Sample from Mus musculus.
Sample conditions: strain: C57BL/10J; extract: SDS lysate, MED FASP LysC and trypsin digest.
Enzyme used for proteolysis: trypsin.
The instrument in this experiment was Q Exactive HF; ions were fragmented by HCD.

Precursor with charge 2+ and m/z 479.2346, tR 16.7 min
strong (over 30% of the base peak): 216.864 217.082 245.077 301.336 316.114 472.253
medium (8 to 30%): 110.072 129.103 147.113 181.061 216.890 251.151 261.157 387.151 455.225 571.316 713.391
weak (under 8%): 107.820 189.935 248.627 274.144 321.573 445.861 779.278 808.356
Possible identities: {"DEAAVPNNK": "99%"}
Modifications: none | Monoisotopic mass: 956.4563 Da | Precursor error: -1.7 ppm | Share of listed intensity explained: 55% | Bonds covered: 6 of 8 | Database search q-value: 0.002 | Protein: L-lactate dehydrogenase B chain (Ldhb, P16125) | Location: 15-23 | Organism: Mus musculus | Order taken from the database: D1-E2, P6-N7
Peak labels: 472.25 is y4, 245.08 is b2, 217.08 is a2, 316.11 is b3, 713.39 is y7, 129.10 is y1-H2O, 387.15 is b4, 147.11 is y1, 261.16 is y2, 571.32 is y5, 455.23 is y4-NH3